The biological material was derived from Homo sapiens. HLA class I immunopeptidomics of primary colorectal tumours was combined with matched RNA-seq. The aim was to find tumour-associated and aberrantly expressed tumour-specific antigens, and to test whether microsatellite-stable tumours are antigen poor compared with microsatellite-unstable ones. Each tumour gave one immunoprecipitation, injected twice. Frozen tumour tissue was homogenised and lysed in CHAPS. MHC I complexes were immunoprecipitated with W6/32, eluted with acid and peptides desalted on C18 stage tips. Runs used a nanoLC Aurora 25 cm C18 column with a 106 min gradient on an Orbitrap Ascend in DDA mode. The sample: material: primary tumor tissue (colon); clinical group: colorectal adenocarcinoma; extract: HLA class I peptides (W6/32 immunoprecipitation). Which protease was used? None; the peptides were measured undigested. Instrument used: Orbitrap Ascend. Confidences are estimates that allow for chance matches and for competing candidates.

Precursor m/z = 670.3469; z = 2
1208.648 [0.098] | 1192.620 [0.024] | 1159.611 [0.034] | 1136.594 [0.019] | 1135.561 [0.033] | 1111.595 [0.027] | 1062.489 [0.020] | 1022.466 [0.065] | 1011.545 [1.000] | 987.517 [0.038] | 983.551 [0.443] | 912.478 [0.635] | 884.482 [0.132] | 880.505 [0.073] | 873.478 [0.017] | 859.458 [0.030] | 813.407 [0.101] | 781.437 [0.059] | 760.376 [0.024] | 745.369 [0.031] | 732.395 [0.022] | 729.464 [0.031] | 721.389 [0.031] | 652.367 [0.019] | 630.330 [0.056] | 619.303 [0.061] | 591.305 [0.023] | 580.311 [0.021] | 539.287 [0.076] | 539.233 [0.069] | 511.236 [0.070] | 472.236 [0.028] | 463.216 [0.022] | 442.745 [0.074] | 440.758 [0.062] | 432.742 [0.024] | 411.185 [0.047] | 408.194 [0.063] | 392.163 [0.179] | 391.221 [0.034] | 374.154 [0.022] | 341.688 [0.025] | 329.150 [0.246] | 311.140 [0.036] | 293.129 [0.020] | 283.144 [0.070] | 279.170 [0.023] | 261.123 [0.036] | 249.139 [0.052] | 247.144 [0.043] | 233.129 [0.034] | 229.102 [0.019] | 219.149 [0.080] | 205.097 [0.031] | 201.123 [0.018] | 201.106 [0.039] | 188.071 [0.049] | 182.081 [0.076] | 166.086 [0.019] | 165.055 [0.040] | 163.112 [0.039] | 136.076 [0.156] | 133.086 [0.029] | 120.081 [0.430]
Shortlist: {"MPSRFPPVVFY": "confident, 99%"}
Modifications: none
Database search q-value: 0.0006
Protein: Pre-mRNA-processing-splicing factor 8 (PRPF8, Q6P2Q9)
Order not fixed by the main ion series: S3-R4
Marked peaks:
- y1, 182.081
- y2, 329.150
- y6, 721.389
- y9, 1111.595
- y10, 1208.648
- b2, 229.102
- b4, 472.236
- b5, 619.303
- b7, 813.407
- b8, 912.478
- b9, 1011.545
- y2-H2O, 311.140
- a2, 201.106
- a5, 591.305
- a8, 884.482
- a9, 983.551
- VF-CO internal, 219.149
- VF internal, 247.144
- immonium F, 120.081
- immonium Y, 136.076